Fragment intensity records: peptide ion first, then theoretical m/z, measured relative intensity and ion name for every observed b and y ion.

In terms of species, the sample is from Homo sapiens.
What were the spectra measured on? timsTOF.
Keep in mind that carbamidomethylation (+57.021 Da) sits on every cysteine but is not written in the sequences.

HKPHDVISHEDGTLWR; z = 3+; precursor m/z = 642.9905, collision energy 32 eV
* 361.198 36 "y2"
* 414.230 100 "b7²⁺"
* 457.746 30 "b8²⁺"
* 474.282 21 "y3"
* 507.244 15 "y8²⁺"
* 526.275 30 "b9²⁺"
* 550.760 32 "y9²⁺"
* 607.302 28 "y10²⁺"
* 615.300 25 "b5"
* 632.352 11 "y5"
* 714.349 43 "y12²⁺"
* 714.368 16 "b6"
* 747.378 3 "y6"
* 782.879 46 "y13²⁺"
* 827.452 26 "b7"
* 831.405 65 "y14²⁺"
* 876.421 11 "y7"
* 876.926 23 "b15²⁺"
* 895.453 26 "y15²⁺"
* 914.484 39 "b8"
* 1013.480 8 "y8"
* 1100.512 22 "y9"
* 1180.586 9 "b10"
* 1213.596 33 "y10"
* 1312.664 19 "y11"

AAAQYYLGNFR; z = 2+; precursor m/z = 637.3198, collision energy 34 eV
* 342.177 20 "b4"
* 436.230 3 "y3"
* 493.252 100 "y4"
* 505.241 29 "b5"
* 606.336 20 "y5"
* 668.304 10 "b6"
* 769.399 75 "y6"
* 932.462 38 "y7"
* 1060.521 10 "y8"
* 1099.521 20 "b10"
* 1131.558 7 "y9"

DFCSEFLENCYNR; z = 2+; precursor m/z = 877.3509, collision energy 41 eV
* 263.103 62 "b2"
* 423.133 60 "b3"
* 452.225 17 "y3"
* 510.165 20 "b4"
* 612.256 51 "y4"
* 639.208 46 "b5"
* 726.299 100 "y5"
* 786.276 12 "b6"
* 855.341 52 "y6"
* 899.360 93 "b7"
* 968.425 73 "y7"
* 1115.494 55 "y8"
* 1244.536 12 "y9"
* 1331.568 38 "y10"
* 1491.599 24 "y11"

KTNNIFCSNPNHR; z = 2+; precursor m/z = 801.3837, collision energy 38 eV
* 523.274 76 "y4"
* 571.320 100 "b5"
* 637.316 87 "y5"
* 718.388 65 "b6"
* 724.349 71 "y6"
* 884.379 78 "y7"
* 1031.448 74 "y8"

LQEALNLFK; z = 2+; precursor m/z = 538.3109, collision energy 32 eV
* 294.181 18 "y2"
* 371.193 78 "b3"
* 407.265 78 "y3"
* 442.230 30 "b4"
* 521.308 100 "y4"
* 634.392 78 "y5"
* 669.357 25 "b6"
* 705.429 62 "y6"
* 834.472 80 "y7"
* 962.531 47 "y8"

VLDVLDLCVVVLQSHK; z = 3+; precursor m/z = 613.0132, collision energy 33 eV
* 328.187 100 "b3"
* 371.204 91 "y3"
* 499.262 55 "y4"
* 535.295 44 "y9²⁺"
* 591.837 81 "y10²⁺"
* 612.346 48 "y5"
* 711.415 58 "y6"
* 810.483 43 "y7"
* 909.552 35 "y8"
* 1069.582 66 "y9"
* 1182.666 38 "y10"
* 1410.777 22 "y12"

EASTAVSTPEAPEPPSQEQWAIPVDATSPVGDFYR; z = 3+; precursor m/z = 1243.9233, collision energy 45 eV
* 389.167 82 "b4"
* 460.204 53 "b5"
* 485.251 100 "y3"
* 559.272 52 "b6"
* 646.304 38 "b7"
* 657.299 29 "y5"
* 712.346 73 "y13²⁺"
* 747.352 56 "b8"
* 768.888 95 "y14²⁺"
* 804.407 48 "y15²⁺"
* 853.420 41 "y7"
* 940.452 33 "y8"
* 961.476 32 "y17²⁺"
* 973.447 54 "b10"
* 1044.484 42 "b11"
* 1112.537 45 "y10"
* 1227.564 28 "y11"
* 1230.595 52 "y22²⁺"
* 1270.580 9 "b13"
* 1343.643 31 "y24²⁺"
* 1423.685 15 "y13"
* 1492.209 52 "y27²⁺"
* 1536.769 48 "y14"

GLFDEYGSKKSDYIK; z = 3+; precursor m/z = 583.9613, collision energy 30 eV
* 441.258 59 "y7²⁺"
* 594.817 24 "y10²⁺"
* 659.338 34 "y11²⁺"
* 716.851 34 "y12²⁺"
* 790.386 100 "y13²⁺"
* 968.541 20 "y8"
* 1025.563 29 "y9"
* 1188.626 16 "y10"

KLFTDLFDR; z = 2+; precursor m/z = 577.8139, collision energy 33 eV
* 242.186 88 "b2"
* 550.298 79 "y4"
* 605.329 37 "b5"
* 665.325 41 "y5"
* 766.373 94 "y6"
* 913.441 64 "y7"
* 980.509 50 "b8"
* 1026.526 100 "y8"

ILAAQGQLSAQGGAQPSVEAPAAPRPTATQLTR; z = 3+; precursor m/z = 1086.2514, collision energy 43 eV
* 369.250 40 "b4"
* 497.308 45 "b5"
* 641.865 56 "y12²⁺"
* 690.391 90 "y13²⁺"
* 725.910 45 "y14²⁺"
* 790.431 19 "y15²⁺"
* 790.442 82 "y7"
* 795.472 53 "b8"
* 932.008 58 "y18²⁺"
* 953.541 44 "b10"
* 996.037 42 "y19²⁺"
* 1060.066 64 "y21²⁺"
* 1081.600 42 "b11"
* 1088.577 39 "y22²⁺"
* 1231.641 100 "y25²⁺"
* 1394.739 37 "b15"

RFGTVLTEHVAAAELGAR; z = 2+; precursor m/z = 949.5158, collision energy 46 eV
* 416.262 47 "y4"
* 561.314 79 "b5"
* 674.398 100 "b6"
* 775.446 71 "b7"
* 904.489 77 "b8"
* 994.543 85 "y10"
* 1211.653 45 "b11"
* 1224.633 60 "y12"

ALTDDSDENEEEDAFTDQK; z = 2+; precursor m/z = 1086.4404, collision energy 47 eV
* 390.198 75 "y3"
* 491.246 100 "y4"
* 638.314 37 "y5"
* 709.352 57 "y6"
* 824.378 19 "y7"
* 847.332 82 "b8"
* 953.421 25 "y8"
* 961.375 22 "b9"
* 1211.506 83 "y10"

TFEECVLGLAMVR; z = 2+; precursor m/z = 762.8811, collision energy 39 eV
* 249.123 52 "b2"
* 274.187 13 "y2"
* 378.166 34 "b3"
* 405.228 28 "y3"
* 476.265 28 "y4"
* 507.209 39 "b4"
* 589.349 31 "y5"
* 646.370 96 "y6"
* 667.239 78 "b5"
* 759.455 100 "y7"
* 766.308 29 "b6"
* 858.523 51 "y8"
* 879.392 42 "b7"
* 1018.554 32 "y9"
* 1147.596 26 "y10"
* 1276.639 19 "y11"

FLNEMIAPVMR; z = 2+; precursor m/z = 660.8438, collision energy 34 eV
* 261.160 32 "b2"
* 306.159 48 "y2"
* 375.203 31 "b3"
* 502.281 71 "y4"
* 504.245 27 "b4"
* 573.318 100 "y5"
* 635.286 31 "b5"
* 686.402 71 "y6"
* 748.370 14 "b6"
* 817.442 63 "y7"
* 946.485 27 "y8"
* 1015.528 8 "b9"
* 1060.528 29 "y9"
* 1173.612 10 "y10"